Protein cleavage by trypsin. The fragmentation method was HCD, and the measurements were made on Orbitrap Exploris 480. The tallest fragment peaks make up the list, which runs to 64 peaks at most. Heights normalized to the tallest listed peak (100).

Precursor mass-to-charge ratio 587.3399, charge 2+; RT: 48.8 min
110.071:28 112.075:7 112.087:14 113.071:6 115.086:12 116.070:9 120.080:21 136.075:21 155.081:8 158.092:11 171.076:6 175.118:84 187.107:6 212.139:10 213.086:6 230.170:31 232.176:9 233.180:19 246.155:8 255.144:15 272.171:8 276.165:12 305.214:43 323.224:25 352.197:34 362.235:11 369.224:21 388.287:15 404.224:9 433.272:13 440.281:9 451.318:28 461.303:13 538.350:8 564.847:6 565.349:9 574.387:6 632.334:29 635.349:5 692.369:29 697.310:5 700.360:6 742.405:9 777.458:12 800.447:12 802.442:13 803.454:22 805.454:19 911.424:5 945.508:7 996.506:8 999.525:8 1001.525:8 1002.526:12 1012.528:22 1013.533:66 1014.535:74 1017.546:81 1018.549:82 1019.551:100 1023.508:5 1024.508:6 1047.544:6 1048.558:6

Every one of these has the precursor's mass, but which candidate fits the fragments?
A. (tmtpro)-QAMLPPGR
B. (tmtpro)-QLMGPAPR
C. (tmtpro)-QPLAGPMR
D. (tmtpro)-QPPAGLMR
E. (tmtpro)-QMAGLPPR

Pick E, (tmtpro)-QMAGLPPR. Per candidate, the matched b and y ions number 3 for A, 3 for B, 2 for C, 2 for D and 7 for E.

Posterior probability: 95%
Fragment annotation:
112.087  immonium R-NH3
158.092  y1-NH3
175.118  y1
255.144  y2-NH3
272.171  y2
305.214  whole tag
352.197  y3-NH3
369.224  y3
433.272  b1
635.349  b3
692.369  b4
777.458  a5
805.454  b5